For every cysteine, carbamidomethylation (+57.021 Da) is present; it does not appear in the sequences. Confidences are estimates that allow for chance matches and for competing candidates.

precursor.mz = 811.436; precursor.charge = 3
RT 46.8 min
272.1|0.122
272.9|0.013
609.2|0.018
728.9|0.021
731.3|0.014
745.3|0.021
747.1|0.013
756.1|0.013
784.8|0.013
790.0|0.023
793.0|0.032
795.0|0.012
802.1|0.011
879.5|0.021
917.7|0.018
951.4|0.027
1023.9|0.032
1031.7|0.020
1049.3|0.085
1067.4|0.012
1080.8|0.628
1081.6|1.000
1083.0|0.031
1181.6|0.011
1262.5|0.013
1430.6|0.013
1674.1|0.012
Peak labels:
y2 +PR: 272.1
b13²⁺: 728.9
b18²⁺: 1023.9
b19²⁺ +D: 1081.6
y18-H2O²⁺: 1049.3
Hits:
* FLGGIKDM(ox)PRIPDVMFIVDPR: 0.70
* FLGGIKDMPRIPDVM(ox)FIVDPR: 0.15
Neutral mass: 2431.286 Da

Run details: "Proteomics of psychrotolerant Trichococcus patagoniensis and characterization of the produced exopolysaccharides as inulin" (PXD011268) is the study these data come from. The biological source of the sample is Trichococcus patagoniensis. Conditions of this sample: strain: DSM 18806T; material: cells; treatment: growth at 30 °C; extract: French press lysate, in-gel tryptic digest; fraction: gel slice c. Peptides were produced with trypsin as the protease. Instrument used: LTQ Orbitrap. Fragmentation used: CID. MS2 resolution: low (0.5 m/z tolerance).